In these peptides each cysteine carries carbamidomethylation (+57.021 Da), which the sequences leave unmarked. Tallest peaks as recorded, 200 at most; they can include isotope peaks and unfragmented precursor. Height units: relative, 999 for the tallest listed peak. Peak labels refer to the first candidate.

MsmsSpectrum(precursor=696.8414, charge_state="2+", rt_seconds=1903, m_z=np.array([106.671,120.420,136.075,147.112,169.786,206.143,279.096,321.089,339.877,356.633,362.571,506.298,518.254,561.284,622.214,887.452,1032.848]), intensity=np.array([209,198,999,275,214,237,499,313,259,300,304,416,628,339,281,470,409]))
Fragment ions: 147.112 -> y1 +K, 518.254 -> y5, 887.452 -> y8 +QQI, 279.096 -> b2 +YD, 136.075 -> immonium Y
Proposed peptide: YDVQQQIAADNK (good, 90%)
Mods: none
Chemical formula: C59H93N17O22
Mass error: +0.1 ppm
Matched intensity: 45%
Cleavages seen: 4 of 11
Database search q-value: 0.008
Stretches of unproven order: Y1-D2, V3-Q4, Q5-I7, A8-N11

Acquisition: Sample origin: Paramecium tetraurelia. Proteolysis was carried out with trypsin. The instrument was timsTOF Pro 2.